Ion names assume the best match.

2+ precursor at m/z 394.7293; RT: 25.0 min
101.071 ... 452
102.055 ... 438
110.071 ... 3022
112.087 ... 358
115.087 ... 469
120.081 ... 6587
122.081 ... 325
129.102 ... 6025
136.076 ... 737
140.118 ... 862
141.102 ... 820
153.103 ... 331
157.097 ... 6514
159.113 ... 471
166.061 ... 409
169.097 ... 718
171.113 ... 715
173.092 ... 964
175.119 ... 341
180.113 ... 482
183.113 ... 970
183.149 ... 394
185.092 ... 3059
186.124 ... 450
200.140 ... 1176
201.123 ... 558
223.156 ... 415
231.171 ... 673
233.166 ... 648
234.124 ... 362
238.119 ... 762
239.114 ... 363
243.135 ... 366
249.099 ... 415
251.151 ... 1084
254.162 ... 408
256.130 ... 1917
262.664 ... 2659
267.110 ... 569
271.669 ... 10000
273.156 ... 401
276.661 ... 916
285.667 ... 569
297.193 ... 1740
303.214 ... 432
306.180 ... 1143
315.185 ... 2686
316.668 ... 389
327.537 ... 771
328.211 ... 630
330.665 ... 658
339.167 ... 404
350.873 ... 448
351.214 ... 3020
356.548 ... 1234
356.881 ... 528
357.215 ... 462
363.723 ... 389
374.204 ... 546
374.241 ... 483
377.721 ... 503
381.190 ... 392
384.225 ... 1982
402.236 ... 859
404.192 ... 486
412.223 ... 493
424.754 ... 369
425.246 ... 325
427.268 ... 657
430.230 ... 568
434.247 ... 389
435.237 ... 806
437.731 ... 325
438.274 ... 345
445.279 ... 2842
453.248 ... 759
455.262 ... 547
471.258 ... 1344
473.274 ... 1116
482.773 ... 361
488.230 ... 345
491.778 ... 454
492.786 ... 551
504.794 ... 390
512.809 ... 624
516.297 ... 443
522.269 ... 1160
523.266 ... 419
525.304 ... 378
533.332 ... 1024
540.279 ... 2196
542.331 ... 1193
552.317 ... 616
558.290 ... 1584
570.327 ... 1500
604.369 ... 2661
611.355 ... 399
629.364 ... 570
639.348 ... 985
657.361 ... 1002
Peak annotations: a2 = 157.097, b2 = 185.092, y2 = 231.171, b3-18 = 238.119, b3 = 256.130, internal-PAK = 297.193, y7(2+) = 351.214, internal-AKSS = 374.204, b4 = 384.225, internal-KSSV = 402.236, b5-18 = 453.248, b5 = 471.258, y5 = 533.332, b6-18 = 540.279, b6 = 558.290, internal-PAKSSV = 570.327, y6 = 604.369, a7 = 629.364, b7-18 = 639.348, b7 = 657.361
Leading candidate: SPAKSSVL
Confidence in the match: firm
Lower-ranked matches: -
Mods: none
Molecular formula: C34H61N9O12
Calculated monoisotopic mass: 787.4440 Da
Intensity explained: 32%
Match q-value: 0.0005
Species: Homo sapiens
Observed mass: 787.444 Da
Stretches of unproven order: none

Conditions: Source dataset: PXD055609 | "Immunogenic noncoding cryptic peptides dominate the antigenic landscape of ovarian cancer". Organism(s): Homo sapiens. Sample conditions: clinical group: metastatic ovarian cancer; extract: HLA class I immunopeptidome. Which protease was used? None; the peptides were measured undigested. Peptides were fragmented with HCD and the spectra were recorded on Orbitrap Eclipse.